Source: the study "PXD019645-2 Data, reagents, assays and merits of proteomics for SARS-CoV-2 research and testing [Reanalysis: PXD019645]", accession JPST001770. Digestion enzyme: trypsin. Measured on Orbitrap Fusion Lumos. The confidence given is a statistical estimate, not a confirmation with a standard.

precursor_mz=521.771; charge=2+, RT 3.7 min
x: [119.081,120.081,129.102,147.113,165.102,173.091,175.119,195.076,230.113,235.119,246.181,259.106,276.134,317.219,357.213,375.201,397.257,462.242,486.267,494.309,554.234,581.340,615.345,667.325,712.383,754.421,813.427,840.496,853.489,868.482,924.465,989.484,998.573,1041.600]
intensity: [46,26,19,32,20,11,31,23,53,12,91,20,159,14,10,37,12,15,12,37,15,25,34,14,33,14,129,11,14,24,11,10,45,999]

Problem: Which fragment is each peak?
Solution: y(1) at 147.113, y(3) at 397.257, y(4) at 494.309, y(5) at 581.340, y(6) at 712.383, y(7) at 813.427, b(2) at 230.113, y(1)-H2O at 129.102, y(8)-NH3 at 924.465, y(8)-H2O++ at 462.242

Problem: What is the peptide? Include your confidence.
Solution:
- TQTMSPHIK (0.99)

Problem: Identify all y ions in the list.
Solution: y1, y3, y4, y5, y6 and y7.

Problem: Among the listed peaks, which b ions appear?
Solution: b2.

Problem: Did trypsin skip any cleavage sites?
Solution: Missed cleavages: none.

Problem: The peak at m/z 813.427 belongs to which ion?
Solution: Ion y(7) is the peak at m/z 813.427: the last 7 residues (TMSPHIK), charge 1+.